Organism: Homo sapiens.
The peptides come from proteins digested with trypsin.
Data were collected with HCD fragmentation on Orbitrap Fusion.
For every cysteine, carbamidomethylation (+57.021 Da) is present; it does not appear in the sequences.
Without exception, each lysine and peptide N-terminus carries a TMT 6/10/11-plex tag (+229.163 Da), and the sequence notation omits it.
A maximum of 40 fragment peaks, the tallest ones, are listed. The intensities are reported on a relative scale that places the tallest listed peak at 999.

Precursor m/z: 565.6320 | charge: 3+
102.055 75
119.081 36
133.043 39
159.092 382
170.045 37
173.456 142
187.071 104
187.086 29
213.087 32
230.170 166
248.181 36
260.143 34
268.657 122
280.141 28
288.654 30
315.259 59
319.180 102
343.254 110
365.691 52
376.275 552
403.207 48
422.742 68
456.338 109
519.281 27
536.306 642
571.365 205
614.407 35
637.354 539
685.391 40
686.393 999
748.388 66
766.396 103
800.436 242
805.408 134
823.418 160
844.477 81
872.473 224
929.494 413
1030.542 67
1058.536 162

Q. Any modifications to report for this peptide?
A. No, there is none to report.

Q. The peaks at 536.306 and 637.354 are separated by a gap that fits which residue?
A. The match is threonine (T): gap 101.048, residue mass 101.048.

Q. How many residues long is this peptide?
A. The peptide has 10 residues.

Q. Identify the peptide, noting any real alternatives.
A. ILDDWGETCK
ID confidence: firm

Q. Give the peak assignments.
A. 686.393 is b4; 536.306 is y2; 376.275 is y1; 637.354 is y3; 929.494 is b6; 159.092 is imm(W); 872.473 is b5; 571.365 is b3; 230.170 is whole tag; 1058.536 is b7; 823.418 is y5; 805.408 is y5-H2O; 268.657 is y2^2; 343.254 is b1; 456.338 is b2; 187.071 is internal-GE; 766.396 is y4; 319.180 is y3^2; 844.477 is a5; 102.055 is imm(E); 1030.542 is a7; 748.388 is y4-H2O; 315.259 is a1; 403.207 is y5-H2O^2; 133.043 is imm(C(cam)); 260.143 is y2-NH3^2; 519.281 is y2-NH3

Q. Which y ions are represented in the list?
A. y1, y2, y3, y4 and y5.